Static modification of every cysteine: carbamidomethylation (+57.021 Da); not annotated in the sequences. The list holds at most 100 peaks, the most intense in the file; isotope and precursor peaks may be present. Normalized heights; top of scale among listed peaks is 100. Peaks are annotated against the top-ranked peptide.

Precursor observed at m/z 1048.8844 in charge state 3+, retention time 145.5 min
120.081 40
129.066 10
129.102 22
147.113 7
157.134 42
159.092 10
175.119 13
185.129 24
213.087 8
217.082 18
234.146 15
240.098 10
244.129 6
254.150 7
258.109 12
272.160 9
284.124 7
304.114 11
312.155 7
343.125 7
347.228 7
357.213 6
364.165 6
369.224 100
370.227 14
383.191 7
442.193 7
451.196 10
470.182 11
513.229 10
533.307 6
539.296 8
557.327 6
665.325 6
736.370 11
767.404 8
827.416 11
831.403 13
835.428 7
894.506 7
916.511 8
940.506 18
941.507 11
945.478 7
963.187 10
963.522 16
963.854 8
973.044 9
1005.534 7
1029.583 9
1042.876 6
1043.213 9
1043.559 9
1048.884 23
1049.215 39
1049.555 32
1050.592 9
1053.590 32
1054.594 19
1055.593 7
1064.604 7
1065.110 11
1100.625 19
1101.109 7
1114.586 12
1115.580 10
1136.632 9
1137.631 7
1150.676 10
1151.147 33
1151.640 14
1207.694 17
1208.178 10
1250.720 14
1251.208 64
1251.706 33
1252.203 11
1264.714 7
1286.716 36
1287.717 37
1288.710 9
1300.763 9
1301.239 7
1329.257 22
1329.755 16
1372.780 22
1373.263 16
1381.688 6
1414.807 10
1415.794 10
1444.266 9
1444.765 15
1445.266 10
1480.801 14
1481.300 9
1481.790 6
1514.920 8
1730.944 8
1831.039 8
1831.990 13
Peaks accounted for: 147.113 -> y1+ +K, 234.146 -> y2+ +S, 347.228 -> y3+ +L, 533.307 -> y4+ +W, 894.506 -> y7+ +ITF, 1136.632 -> y9+ +EI, 1264.714 -> y10+ +K, 1151.147 -> y19++, 1444.266 -> y24++, 963.187 -> y24+++, 258.109 -> b2+ +EQ, 470.182 -> b4+ +PD, 1381.688 -> b12+, 129.102 -> y1-H2O+, 240.098 -> b2-H2O+, 442.193 -> a4+, 1042.876 -> prec-H2O+++, 1048.884 -> prec+++, 120.081 -> Imm-F, 159.092 -> Imm-W, 963.522 -> y24+++ iso1, 963.854 -> y24+++ iso2, 1043.213 -> prec-H2O+++ iso1, 1049.215 -> prec+++ iso1, 1049.555 -> prec+++ iso2, 1137.631 -> y9+ iso1, 1151.640 -> y19++ iso1, 1444.765 -> y24++ iso1, 1445.266 -> y24++ iso2
Match: EQPDLNFRNPAVQEEIKEIITFWLSK (confident)
Share of listed intensity explained: 28%
Backbone bonds with an ion: 11 of 25
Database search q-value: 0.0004
Protein match: Amino acid transporter heavy chain SLC3A1 (Slc3a1, Q91WV7)
Location: 280-305
Taxon: Mus musculus
Neutral mass: 3143.631 Da

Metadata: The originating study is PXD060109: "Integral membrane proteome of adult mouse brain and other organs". Material from Mus musculus was analysed. Experimental condition: genotype: wild type; material: kidney; extract: integral membrane fraction (carbonate-extracted); time: adult. Enzymatic digestion was performed using trypsin.